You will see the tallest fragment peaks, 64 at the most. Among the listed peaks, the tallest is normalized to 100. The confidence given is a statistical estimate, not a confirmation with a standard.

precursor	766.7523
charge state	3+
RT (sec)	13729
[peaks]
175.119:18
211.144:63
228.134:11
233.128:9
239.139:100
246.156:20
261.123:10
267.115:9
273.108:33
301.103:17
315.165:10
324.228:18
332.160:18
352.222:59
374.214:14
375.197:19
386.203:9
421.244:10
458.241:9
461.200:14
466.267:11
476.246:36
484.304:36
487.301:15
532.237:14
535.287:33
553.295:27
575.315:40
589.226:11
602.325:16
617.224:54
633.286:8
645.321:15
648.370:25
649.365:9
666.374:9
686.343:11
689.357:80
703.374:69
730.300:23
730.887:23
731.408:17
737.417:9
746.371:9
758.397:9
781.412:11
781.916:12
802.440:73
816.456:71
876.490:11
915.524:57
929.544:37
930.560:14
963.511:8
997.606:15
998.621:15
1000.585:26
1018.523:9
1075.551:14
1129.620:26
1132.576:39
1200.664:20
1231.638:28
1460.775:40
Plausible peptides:
#1 [Formyl]-PLLNSLATPYAEALLQVTEAR (0.55)
#2 PLLNS[Formyl]LATPYAEALLQVTEAR (0.30)
The fragments leave the site open.
Observed mass: 2297.235 Da
Fragment annotation (best match): 239.139 b(2), 816.456 y(7), 703.374 y(6), 211.144 a(2), 352.222 b(3), 575.315 y(5), 1460.775 y(13), 929.544 y(8), 476.246 y(4), 535.287 b(5)-H2O, 553.295 b(5), 1000.585 y(9), 1129.620 y(10), 648.370 b(6)-H2O, 730.887 y(13)²⁺, 246.156 y(2), 1200.664 y(11), 375.197 y(3), 332.160 int. PYA, 324.228 a(3), 175.119 y(1), 645.321 int. PYAEAL, 461.200 int. PYAE, 532.237 int. PYAEA, 781.916 y(14)²⁺+i, 781.412 y(14)²⁺, 228.134 int. LN, 466.267 b(4), 686.343 y(6)-NH3, 315.165 int. LNS, 261.123 int. PY, 666.374 b(6), 737.417 b(7), 386.203 int. NSLA, 458.241 y(4)-H2O, 233.128 int. PY-CO

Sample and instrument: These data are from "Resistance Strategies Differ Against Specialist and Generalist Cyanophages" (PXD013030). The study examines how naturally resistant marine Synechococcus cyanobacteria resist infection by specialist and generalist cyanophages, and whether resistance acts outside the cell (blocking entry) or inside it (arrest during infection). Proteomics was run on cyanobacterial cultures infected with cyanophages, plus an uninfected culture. Recorded for this sample: organism: Synechococcus; treatment: cyanophage infection. Protease: trypsin. Instrument used: Q Exactive. Fragmentation used: HCD.